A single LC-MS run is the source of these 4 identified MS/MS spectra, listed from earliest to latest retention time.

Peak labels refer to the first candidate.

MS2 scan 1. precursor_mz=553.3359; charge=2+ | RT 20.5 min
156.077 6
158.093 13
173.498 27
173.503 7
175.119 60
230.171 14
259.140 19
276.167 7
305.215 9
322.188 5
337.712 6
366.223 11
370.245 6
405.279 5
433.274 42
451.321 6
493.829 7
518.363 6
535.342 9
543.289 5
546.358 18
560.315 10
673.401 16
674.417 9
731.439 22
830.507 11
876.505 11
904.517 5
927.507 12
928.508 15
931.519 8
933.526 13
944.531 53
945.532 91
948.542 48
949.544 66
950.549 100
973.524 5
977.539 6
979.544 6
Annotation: 175.119 is y1+; 433.274 is b1+; 731.439 is b4+; 259.140 is y2-NH3+; 546.358 is b2+; 673.401 is y6+; 158.093 is y1-NH3+; 830.507 is b5+; 560.315 is y5+; 305.215 is cleaved tag; 674.417 is b3+; 276.167 is y2+; 518.363 is a2+; 543.289 is y5-NH3+; 405.279 is a1+
Candidate peptides:
  [+304.2071]-QIQGVTR: 90%
Backbone bonds with an ion: 6 of 6 | Precursor neutral mass: 1104.657 Da

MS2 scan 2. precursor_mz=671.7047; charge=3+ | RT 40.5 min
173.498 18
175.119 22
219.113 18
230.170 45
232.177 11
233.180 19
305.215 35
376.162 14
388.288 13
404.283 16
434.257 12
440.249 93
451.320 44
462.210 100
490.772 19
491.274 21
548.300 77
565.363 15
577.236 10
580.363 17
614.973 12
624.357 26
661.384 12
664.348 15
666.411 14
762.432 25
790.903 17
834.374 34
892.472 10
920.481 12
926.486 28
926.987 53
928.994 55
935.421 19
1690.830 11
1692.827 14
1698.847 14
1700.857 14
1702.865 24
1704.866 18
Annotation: 451.320 is y1+; 305.215 is cleaved tag; 580.363 is y2+; 664.348 is b3+; 434.257 is b1+
Candidate peptides:
  [+304.2071]-EETLREEELEK[+304.2071]: 90%
Backbone bonds with an ion: 4 of 10 | Precursor neutral mass: 2012.092 Da

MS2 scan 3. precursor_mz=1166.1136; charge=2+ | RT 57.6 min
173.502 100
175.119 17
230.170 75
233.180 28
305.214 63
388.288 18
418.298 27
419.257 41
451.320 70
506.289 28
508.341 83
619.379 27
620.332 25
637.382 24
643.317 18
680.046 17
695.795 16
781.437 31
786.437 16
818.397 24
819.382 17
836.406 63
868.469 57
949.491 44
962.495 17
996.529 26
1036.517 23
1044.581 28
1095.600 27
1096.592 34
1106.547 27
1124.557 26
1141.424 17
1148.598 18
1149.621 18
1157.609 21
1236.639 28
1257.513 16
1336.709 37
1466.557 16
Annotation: 508.341 is y2+; 451.320 is y1+; 836.406 is b5+; 305.214 is cleaved tag; 868.469 is y6+; 949.491 is b6+; 419.257 is b1+; 781.437 is y5+; 1236.639 is b9+; 506.289 is b2+; 1095.600 is y8+; 619.379 is y3-H2O+; 996.529 is y7+; 620.332 is b3+; 818.397 is b5-H2O+; 637.382 is y3+; 1036.517 is b7+; 1157.609 is prec-NH3++; 819.382 is b5-NH3+
Candidate peptides:
  [+304.2071]-NSNSEISSIVQSGSEGK[+304.2071]: 99%
Backbone bonds with an ion: 13 of 16 | Precursor neutral mass: 2330.213 Da

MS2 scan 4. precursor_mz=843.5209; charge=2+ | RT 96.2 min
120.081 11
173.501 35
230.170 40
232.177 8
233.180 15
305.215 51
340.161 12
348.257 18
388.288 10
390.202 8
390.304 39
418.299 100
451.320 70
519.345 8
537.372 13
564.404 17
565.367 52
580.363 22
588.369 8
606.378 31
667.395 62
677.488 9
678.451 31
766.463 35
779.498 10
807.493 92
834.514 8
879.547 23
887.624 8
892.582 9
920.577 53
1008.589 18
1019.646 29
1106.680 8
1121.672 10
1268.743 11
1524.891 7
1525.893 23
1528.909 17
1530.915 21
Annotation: 418.299 is b1+; 807.493 is b4+; 451.320 is y1+; 667.395 is y3+; 920.577 is b5+; 565.367 is b2+; 305.215 is cleaved tag; 390.304 is a1+; 766.463 is y4+; 678.451 is b3+; 1019.646 is b6+; 879.547 is y5+; 580.363 is y2+; 1008.589 is y6+; 537.372 is a2+; 120.081 is immonium F; 1268.743 is y8+; 779.498 is a4+; 1121.672 is y7+; 892.582 is a5+; 390.202 is FLE internal; 1106.680 is b7+; 834.514 is prec-H2O++
Candidate peptides:
  [+304.2071]-LFLEIVSEK[+304.2071]: 99%
Backbone bonds with an ion: 8 of 8 | Precursor neutral mass: 1685.027 Da

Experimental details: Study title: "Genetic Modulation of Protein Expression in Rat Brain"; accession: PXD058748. Species sampled: Rattus norvegicus. The sample: material: whole brain. Proteolysis was carried out with trypsin. Fragment spectra were generated by HCD and measured on Orbitrap Fusion.